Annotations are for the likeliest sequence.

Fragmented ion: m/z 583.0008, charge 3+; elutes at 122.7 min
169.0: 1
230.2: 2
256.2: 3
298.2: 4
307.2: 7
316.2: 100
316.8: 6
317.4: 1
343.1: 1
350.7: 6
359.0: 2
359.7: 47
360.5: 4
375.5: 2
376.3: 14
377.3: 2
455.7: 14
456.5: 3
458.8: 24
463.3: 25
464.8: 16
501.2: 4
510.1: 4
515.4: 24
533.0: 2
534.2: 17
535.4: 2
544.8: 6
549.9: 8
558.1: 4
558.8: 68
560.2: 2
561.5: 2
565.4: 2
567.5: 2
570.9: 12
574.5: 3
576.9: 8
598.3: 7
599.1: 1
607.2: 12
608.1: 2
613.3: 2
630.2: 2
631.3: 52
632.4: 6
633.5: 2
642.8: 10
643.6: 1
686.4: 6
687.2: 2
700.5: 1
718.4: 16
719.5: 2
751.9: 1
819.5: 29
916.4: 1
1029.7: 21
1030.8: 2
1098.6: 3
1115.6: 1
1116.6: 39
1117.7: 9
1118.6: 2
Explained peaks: y(4)^2+ at 316.2 | b(8)^2+ at 558.8 | y(4) at 631.3 | y(5)^2+ at 359.7 | b(8) at 1116.6 | b(5) at 819.5 | y(2) at 463.3 | b(7)^2+ at 515.4 | b(6)^2+ at 458.8 | b(7) at 1029.7 | y(3) at 534.2 | y(5) at 718.4 | y(7)^2+ at 464.8 | y(7)-18^2+ at 455.7 | y(1) at 376.3 | b(3) or b(9)^2+ at 607.2 | y(9)^2+ at 570.9 | b(10)^2+ at 642.8 | b(8) isotope at 1117.7 | b(8)-18^2+ at 549.9 | b(9)-18^2+ at 598.3 | y(4) isotope at 632.4 | b(8)-18 at 1098.6 | b(7) isotope at 1030.8 | y(5) isotope at 719.5 | y(1) isotope at 377.3 | y(3) isotope at 535.4 | b(6) at 916.4
Rank 1: [TMT6plex]-MFVPDPLSPASK[TMT6plex]
Posterior probability: 0.99
Calculated mass: 1745.9792 Da; Error: +0.8 ppm; Share of listed intensity explained: 85%; Protein: Uncharacterized protein (PAPYR_8241, A0ABQ8UB27); Residues: 42-53; Observed mass: 1745.981 Da

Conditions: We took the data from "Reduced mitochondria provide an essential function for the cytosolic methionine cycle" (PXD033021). Origin (species): Paratrimastix pyriformis. Recorded for this sample: material: cells; tmt channels: differential centrifugation subcellular fractions (LOPIT). The protein sample was treated with trypsin for digestion. Run on Orbitrap Fusion, fragmented with CID. Expect fragment mass errors of up to 0.5 m/z.